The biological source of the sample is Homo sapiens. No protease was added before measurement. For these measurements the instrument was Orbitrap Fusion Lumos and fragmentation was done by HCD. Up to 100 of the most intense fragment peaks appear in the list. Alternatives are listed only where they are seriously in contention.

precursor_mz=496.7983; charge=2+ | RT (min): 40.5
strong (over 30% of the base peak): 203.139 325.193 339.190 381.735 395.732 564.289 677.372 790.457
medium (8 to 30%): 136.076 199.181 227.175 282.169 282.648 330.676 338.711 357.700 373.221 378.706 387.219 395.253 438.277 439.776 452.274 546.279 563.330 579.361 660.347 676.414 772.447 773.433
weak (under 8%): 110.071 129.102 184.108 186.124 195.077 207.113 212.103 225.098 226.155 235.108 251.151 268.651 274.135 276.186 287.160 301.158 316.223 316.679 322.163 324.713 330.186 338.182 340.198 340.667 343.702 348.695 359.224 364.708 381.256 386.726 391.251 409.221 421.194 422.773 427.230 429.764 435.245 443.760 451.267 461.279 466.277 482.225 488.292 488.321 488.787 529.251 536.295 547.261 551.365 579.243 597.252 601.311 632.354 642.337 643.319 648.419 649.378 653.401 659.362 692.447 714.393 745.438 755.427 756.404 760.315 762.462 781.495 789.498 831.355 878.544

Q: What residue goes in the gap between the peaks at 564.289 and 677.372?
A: The spacing of 113.083 matches leucine or isoleucine (L/I), whose residue mass is 113.084.

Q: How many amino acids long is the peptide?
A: 9 amino acid residues.

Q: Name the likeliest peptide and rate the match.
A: NPKSHLIIA
Probability correct: 99%

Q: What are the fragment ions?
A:
* 339.190 = b6^2
* 677.372 = b6
* 395.732 = b7^2
* 790.457 = b7
* 203.139 = y2
* 564.289 = b5
* 330.676 = b6-NH3^2
* 660.347 = b6-NH3
* 773.433 = b7-NH3
* 387.219 = b7-NH3^2
* 199.181 = int. LI-CO
* 676.414 = int. PKSHLI
* 227.175 = int. LI
* 452.274 = b8^2
* 282.648 = b5^2
* 563.330 = int. PKSHL
* 772.447 = b7-H2O
* 439.776 = y8^2
* 546.279 = b5-H2O
* 649.378 = a6
* 762.462 = a7
* 547.261 = b5-NH3
* 659.362 = b6-H2O
* 466.277 = int. KSHL
* 338.182 = int. SHL
* 451.267 = int. SHLI
* 212.103 = b2
* 184.108 = a2
* 195.077 = b2-NH3
* 443.760 = b8-NH3^2
* 386.726 = b7-H2O^2
* 781.495 = y7
* 340.198 = b3
* 536.295 = a5
* 330.186 = b6-H2O^2
* 878.544 = y8
* 427.230 = b4
* 316.223 = y3
* 251.151 = int. HL
* 409.221 = b4-H2O
* 225.098 = int. SH
* 653.401 = y6
* 226.155 = int. PK
* 110.071 = H immonium
* 274.135 = b5-NH3^2
* 391.251 = y7^2

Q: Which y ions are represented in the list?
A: y2, y3, y6, y7 and y8.

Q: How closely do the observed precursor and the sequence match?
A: Against the calculated m/z of 496.7980, the error is +0.6 ppm.

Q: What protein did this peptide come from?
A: Biotinidase (BTD, P43251), residues 327 to 335.